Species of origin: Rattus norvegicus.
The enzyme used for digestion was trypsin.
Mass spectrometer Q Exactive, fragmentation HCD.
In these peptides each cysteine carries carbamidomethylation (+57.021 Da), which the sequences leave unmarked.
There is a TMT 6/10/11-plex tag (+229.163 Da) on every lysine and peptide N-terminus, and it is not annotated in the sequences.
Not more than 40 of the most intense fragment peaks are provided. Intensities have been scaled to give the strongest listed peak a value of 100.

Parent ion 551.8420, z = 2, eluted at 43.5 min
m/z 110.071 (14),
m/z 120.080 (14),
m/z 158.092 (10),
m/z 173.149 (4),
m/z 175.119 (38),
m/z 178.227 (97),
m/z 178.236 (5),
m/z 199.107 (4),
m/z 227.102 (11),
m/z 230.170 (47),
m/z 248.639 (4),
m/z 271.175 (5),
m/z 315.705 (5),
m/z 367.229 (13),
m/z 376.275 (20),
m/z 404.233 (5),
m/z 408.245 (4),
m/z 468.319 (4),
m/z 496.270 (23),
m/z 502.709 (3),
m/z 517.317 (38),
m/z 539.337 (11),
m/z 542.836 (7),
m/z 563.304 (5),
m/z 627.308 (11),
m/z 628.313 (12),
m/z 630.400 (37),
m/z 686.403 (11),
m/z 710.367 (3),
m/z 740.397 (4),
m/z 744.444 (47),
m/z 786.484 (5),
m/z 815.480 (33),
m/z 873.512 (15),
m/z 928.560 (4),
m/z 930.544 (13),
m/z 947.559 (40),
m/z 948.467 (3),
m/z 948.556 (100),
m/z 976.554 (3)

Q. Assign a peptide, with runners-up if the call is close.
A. {"SSLINALR": "99%"}

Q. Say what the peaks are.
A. y1-NH3 = 158.092, y1 = 175.119, cleaved tag = 230.170, y2-NH3 = 271.175, b2 = 404.233, b3 = 517.317, p-H2O 2+ = 542.836, b4 = 630.400, b5 = 744.444, y7 = 786.484, b6 = 815.480, b7 = 928.560

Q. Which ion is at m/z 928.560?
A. The signal at m/z 928.560 is annotated b7: the first 7 residues (SSLINAL), charge 1+.

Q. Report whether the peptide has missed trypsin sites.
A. Missed cleavages: none.